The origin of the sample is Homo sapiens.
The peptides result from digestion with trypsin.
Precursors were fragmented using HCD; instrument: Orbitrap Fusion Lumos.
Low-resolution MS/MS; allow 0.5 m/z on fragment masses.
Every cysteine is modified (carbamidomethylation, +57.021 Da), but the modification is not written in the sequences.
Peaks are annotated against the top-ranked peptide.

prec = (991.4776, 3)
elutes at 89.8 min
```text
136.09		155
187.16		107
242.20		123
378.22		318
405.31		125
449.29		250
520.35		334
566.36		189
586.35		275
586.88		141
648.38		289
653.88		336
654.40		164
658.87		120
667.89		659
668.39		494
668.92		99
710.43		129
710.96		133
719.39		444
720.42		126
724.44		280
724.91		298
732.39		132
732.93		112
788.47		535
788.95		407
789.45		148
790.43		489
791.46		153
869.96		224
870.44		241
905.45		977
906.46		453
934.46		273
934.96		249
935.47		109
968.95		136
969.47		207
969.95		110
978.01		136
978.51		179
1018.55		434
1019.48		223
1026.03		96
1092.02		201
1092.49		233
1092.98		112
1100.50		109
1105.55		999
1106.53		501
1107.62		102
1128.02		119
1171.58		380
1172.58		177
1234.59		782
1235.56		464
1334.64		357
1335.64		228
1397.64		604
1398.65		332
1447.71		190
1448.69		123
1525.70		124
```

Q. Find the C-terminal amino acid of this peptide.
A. K = lysine.

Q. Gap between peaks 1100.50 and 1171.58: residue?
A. They sit 71.08 apart, and that matches alanine (A) (residue mass 71.04).

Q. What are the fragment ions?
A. 378.22 y3, 449.29 y4, 520.35 y5, 648.38 y6, 719.39 y7, 790.43 y8, 905.45 y9, 1018.55 y10, 1105.55 y11, 1234.59 y12, 1397.64 y13, 1525.70 y14, 566.36 b5, 1100.50 b10, 1171.58 b11, 586.35 b11^2, 1334.64 b12, 667.89 b12^2, 1447.71 b13, 724.44 b13^2, 788.47 b14^2, 869.96 b15^2, 934.46 b16^2, 978.01 b17^2, 1092.49 b19^2, 1128.02 b20^2, 968.95 b17-H2O^2, 187.16 a2, 136.09 imm. Y, 720.42 y7 13C, 791.46 y8 13C, 906.46 y9 13C, 1019.48 y10 13C, 1106.53 y11 13C, 1172.58 b11 13C, 1235.56 y12 13C, 1335.64 b12 13C, 1398.65 y13 13C, 1448.69 b13 13C

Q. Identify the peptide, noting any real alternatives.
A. TIDHVKGDSFAYIQYESLDAAQAACAK (0.99)

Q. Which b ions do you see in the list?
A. b5, b10, b11, b12, b13, b14, b15, b16, b17, b19 and b20.